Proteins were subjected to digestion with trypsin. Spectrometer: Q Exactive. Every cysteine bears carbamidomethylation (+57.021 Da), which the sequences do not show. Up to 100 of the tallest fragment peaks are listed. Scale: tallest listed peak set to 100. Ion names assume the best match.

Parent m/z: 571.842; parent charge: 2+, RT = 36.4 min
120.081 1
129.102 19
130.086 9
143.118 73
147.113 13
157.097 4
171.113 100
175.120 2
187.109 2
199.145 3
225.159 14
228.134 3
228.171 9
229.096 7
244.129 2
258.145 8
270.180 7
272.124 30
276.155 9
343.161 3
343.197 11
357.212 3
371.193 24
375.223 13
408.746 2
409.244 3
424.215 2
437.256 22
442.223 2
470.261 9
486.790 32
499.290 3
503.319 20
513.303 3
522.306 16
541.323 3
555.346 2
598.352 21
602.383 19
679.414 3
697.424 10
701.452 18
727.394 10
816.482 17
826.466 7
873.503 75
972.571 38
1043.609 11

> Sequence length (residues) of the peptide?
Residue count: 11.

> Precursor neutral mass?
1141.669 Da, i.e. (m/z − 1.00728) × 2.

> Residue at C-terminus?
K (lysine).

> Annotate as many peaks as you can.
  147.113 y1
  276.155 y2
  375.223 y3
  503.319 y4
  602.383 y5
  701.452 y6
  816.482 y7
  408.746 y7²⁺
  873.503 y8
  437.256 y8²⁺
  972.571 y9
  486.790 y9²⁺
  1043.609 y10
  522.306 y10²⁺
  171.113 b2
  270.180 b3
  129.102 y1-H2O
  130.086 y1-NH3
  258.145 y2-H2O
  357.212 y3-H2O
  513.303 y10-H2O²⁺
  424.215 b5-H2O
  143.118 a2
  157.097 internal VG
  199.145 internal VV
  228.134 internal AVG
  228.171 internal VK
  272.124 internal VGD
  343.161 internal AVGD
  371.193 internal VGDV
  409.244 y7²⁺ isotope

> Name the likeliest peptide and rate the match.
  VAVGDVVKVEK	very high

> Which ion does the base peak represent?
m/z 171.113 is due to b2, that is, the first 2 residues (VA), charge 1+.

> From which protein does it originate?
Large ribosomal subunit protein bL21 (rplU, P9WHC3), residues 16 to 26.

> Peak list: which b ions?
b2 and b3.

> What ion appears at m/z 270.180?
The peak at m/z 270.180 is assigned to b3, which represents the first 3 residues (VAV), charge 1+.